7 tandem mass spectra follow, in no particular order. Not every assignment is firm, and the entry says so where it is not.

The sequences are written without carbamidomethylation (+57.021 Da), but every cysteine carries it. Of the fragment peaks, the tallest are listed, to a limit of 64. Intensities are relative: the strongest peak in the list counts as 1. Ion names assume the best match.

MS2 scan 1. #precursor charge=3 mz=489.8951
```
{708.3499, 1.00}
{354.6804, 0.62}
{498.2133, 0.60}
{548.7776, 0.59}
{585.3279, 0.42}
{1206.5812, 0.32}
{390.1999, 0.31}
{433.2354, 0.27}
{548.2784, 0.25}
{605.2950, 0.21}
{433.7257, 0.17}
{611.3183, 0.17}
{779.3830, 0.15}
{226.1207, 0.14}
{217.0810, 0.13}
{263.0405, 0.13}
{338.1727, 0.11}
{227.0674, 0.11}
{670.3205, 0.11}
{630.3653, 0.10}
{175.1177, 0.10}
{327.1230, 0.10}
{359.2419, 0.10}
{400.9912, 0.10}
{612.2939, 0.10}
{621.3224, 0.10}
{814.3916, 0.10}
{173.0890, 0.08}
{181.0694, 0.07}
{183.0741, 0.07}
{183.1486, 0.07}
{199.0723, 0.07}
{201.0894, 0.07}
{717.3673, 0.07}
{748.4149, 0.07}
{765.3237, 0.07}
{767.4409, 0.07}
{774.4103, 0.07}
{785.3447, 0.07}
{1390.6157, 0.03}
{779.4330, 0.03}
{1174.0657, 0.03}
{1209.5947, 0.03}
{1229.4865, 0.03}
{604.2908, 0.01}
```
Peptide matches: unidentified

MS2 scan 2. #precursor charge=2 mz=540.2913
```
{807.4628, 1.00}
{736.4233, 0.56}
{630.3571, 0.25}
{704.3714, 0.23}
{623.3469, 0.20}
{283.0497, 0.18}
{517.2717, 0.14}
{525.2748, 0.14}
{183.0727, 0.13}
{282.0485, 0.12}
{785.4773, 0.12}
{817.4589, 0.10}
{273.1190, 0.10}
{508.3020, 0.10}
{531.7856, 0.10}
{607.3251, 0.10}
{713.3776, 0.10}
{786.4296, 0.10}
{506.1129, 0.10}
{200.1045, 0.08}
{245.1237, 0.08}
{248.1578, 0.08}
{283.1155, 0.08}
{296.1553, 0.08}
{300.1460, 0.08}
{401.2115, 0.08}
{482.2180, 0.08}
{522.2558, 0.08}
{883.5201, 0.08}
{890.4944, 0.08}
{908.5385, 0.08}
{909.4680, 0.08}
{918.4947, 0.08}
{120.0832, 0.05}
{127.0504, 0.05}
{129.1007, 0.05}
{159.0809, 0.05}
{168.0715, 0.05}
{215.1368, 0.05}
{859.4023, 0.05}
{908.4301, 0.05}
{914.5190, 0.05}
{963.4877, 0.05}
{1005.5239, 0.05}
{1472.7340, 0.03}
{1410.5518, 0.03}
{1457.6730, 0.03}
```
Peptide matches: no confident match

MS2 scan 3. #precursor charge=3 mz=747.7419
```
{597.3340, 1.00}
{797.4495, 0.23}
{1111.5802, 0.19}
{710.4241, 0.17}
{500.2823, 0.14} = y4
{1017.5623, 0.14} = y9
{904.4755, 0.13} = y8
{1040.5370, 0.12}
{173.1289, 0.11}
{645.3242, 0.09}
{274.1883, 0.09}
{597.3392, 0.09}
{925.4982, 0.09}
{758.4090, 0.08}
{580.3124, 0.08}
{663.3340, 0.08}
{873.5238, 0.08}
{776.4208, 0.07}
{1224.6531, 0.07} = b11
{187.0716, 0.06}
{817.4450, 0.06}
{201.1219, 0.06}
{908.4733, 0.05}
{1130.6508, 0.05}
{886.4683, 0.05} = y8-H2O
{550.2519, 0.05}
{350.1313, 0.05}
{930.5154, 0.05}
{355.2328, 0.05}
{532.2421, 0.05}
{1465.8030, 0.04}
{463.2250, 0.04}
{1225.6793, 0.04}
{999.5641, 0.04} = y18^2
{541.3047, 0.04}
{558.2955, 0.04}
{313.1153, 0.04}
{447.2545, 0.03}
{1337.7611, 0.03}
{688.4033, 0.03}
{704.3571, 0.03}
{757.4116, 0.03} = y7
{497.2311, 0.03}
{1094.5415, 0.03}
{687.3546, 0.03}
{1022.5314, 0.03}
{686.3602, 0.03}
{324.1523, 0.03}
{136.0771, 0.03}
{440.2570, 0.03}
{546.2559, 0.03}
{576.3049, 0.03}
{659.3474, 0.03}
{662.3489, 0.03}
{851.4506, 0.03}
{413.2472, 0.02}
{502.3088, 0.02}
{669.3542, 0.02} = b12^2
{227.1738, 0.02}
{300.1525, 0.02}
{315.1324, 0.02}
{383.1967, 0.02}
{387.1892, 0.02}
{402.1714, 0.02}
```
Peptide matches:
1. GWLRIDPVTGEIFSVAPLDR, 0.50
2. something else, 0.50

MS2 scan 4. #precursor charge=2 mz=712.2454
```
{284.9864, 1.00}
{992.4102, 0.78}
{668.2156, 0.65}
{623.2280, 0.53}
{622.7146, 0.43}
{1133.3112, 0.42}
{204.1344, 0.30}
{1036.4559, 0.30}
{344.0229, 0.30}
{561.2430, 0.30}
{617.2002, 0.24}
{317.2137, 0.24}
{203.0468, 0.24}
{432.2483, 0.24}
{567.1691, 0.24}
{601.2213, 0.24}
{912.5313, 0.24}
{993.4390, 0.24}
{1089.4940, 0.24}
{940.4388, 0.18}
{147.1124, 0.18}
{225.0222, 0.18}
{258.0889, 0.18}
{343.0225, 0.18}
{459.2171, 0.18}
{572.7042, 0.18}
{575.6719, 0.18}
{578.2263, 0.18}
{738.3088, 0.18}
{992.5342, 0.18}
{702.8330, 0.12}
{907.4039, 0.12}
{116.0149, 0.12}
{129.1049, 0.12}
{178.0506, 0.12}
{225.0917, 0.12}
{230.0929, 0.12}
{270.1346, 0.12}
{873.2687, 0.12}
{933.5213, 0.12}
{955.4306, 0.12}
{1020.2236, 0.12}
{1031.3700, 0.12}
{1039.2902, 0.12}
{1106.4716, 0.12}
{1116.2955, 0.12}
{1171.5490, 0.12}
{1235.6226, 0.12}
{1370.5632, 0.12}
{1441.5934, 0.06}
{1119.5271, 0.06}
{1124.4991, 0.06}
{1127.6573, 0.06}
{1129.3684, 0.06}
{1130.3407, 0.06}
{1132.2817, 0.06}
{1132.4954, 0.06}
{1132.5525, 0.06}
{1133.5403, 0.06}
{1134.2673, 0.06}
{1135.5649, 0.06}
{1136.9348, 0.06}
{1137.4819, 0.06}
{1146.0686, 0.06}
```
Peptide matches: unassigned

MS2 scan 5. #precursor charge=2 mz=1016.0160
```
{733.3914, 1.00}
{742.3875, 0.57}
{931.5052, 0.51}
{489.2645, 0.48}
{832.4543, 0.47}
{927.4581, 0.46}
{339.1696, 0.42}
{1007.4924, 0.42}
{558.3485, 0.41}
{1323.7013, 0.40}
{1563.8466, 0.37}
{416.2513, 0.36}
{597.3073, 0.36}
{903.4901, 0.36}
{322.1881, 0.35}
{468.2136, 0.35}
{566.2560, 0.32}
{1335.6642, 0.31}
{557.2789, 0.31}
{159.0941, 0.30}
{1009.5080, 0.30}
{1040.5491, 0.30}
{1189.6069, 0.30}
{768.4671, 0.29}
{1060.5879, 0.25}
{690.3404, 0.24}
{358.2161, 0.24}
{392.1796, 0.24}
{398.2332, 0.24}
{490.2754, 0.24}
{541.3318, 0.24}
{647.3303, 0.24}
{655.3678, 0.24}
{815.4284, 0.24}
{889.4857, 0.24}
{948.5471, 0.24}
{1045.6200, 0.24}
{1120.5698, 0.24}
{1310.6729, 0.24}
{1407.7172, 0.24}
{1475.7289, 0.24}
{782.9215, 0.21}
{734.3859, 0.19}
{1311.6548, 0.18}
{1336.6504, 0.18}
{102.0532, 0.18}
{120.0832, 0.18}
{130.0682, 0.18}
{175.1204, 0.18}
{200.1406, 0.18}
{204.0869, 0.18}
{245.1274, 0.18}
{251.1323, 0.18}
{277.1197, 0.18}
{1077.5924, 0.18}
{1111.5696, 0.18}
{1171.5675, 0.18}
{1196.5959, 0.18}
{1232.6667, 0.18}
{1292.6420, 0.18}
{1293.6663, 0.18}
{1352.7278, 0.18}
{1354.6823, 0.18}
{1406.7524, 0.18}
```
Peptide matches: none found

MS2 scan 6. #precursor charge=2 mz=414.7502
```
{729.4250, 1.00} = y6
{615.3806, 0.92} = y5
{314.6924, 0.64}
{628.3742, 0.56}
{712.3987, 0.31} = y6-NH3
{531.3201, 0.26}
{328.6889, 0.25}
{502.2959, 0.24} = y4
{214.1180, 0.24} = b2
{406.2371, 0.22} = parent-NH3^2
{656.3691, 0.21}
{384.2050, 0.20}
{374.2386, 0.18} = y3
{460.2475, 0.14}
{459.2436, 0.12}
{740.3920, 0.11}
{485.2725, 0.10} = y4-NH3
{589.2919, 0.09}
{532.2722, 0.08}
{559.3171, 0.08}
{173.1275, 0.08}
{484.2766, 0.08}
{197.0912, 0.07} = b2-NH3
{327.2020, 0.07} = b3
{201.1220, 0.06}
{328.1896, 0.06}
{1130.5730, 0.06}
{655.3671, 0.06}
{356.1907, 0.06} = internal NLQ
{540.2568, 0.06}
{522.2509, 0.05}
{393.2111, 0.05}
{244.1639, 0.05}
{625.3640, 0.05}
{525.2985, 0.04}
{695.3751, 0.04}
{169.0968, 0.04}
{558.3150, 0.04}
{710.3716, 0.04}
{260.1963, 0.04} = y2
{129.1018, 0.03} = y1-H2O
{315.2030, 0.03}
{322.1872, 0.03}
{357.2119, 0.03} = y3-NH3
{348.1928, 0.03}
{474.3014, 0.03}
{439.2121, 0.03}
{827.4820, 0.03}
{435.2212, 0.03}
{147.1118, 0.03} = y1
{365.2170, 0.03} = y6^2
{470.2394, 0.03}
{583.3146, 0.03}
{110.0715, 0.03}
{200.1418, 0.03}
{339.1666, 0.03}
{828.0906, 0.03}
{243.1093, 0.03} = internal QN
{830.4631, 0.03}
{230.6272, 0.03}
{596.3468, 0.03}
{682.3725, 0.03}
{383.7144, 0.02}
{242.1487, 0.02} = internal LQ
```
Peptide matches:
1. VNLQNLK, 0.95
Modified residues: none
Mass error: -0.8 ppm
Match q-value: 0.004

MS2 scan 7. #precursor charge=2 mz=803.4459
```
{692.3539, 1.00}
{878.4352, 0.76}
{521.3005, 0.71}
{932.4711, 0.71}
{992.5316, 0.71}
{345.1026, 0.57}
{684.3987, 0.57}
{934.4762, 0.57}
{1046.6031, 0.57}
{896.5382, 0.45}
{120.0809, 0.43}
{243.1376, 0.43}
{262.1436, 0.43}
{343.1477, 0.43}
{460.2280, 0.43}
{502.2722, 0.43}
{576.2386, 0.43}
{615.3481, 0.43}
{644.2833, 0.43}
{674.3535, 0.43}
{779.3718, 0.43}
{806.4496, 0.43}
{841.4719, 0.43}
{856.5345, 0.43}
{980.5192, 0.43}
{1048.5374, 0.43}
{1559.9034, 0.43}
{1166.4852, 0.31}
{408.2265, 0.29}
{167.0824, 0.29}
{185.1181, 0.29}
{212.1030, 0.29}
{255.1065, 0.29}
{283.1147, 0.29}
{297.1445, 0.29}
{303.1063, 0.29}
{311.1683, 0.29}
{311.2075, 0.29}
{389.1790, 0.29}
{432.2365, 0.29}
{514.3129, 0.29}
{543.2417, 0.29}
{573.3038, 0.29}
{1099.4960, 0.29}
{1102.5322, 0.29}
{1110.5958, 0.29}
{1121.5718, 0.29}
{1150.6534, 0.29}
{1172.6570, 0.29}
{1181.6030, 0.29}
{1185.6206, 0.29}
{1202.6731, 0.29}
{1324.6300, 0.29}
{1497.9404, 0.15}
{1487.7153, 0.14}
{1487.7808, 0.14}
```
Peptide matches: no confident match

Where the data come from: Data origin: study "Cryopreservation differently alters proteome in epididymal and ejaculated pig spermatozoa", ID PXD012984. The sample material stems from Sus scrofa domesticus. Sample conditions: material: spermatozoa. The enzyme used for digestion was trypsin. Acquisition was done on TripleTOF 5600.